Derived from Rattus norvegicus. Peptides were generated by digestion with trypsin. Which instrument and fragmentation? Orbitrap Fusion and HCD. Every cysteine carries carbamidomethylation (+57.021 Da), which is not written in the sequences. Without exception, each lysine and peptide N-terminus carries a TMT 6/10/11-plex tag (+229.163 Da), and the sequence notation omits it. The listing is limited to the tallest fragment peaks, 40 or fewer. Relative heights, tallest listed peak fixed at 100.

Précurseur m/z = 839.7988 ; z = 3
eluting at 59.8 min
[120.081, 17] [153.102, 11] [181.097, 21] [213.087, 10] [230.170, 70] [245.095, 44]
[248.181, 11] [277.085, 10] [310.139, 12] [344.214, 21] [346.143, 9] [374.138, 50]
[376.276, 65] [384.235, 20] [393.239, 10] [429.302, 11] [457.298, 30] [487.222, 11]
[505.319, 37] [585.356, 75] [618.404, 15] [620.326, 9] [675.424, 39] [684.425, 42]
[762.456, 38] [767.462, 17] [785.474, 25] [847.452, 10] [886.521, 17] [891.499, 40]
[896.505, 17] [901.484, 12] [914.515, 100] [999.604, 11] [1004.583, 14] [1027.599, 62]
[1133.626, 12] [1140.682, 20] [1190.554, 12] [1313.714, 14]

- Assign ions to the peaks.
  y1+ at 376.276, y2+ at 505.319, y3+ at 618.404, y4+ at 675.424, y5+ at 762.456, y6+ at 891.499, y7+ at 1004.583, y8+ at 1133.626, b1+ at 344.214, b2+ at 457.298, b3+ at 585.356, b4+ at 684.425, b5+ at 785.474, b6+ at 914.515, b7+ at 1027.599, b8+ at 1140.682, y10-CH4SO+ at 1313.714, b5-H2O+ at 767.462, b6-H2O+ at 896.505, a2+ at 429.302, a6+ at 886.521, a7+ at 999.604, internal PM[Oxidation] at 245.095, internal M[Oxidation]E at 277.085, internal PM[Oxidation]E at 374.138, internal LPM[Oxidation]E at 487.222, whole tag at 230.170

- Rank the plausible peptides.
  NLQVTELLPM[Oxidation]EIESGLEK (99%)

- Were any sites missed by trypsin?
  No missed cleavages.